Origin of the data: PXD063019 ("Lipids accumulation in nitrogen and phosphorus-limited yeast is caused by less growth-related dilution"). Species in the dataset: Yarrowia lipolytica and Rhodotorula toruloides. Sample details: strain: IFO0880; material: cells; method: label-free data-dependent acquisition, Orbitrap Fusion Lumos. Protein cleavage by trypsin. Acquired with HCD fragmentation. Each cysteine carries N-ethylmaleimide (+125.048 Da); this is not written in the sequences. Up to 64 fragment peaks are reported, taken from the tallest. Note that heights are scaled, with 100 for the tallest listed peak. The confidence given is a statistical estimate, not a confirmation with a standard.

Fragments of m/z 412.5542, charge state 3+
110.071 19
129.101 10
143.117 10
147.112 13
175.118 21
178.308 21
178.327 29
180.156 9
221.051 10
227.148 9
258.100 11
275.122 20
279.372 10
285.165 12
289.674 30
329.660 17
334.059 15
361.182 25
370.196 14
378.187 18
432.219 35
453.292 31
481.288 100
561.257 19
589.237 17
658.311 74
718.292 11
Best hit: QRPVPPEAGER
Estimated confidence: 99%
Elemental formula: C52H86N18O17
Mass error: -0.9 ppm
Intensity explained: 62%
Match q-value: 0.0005
Species: Rhodotorula toruloides
Neutral mass: 1234.641 Da
Residues whose order the peaks leave open: Q1-R2, P3-V4, G9-E10
Annotated peaks: y1 = 175.12 | y3 = 361.18 | y4 = 432.22 | y5 = 561.26 | y6 = 658.31 | y6++ = 329.66 | y7++ = 378.19 | b2 = 285.17 | b4 = 481.29 | b5++ = 289.67 | a4 = 453.29